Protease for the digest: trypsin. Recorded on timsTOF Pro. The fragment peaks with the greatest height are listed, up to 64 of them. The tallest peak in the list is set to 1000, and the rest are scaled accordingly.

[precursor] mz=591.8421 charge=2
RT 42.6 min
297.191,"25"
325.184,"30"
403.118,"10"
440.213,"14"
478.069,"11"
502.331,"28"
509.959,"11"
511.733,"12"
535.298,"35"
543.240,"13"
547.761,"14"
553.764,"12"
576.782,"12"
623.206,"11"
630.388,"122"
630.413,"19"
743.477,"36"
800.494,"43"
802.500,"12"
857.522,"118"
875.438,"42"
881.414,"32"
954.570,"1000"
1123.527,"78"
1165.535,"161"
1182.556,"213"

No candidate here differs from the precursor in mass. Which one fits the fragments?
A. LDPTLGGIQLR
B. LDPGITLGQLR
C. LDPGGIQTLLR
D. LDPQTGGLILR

LDPGGIQTLLR, listed as C. Match counts for b and y ions: 3 for A, 4 for B, 8 for C and 3 for D.

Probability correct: 99%
Peaks accounted for:
y4: 502.33
y5: 630.39
y6: 743.48
y7: 800.49
y8: 857.52
y9: 954.57
y10²⁺: 535.30
b5: 440.21
int(PGGI): 325.18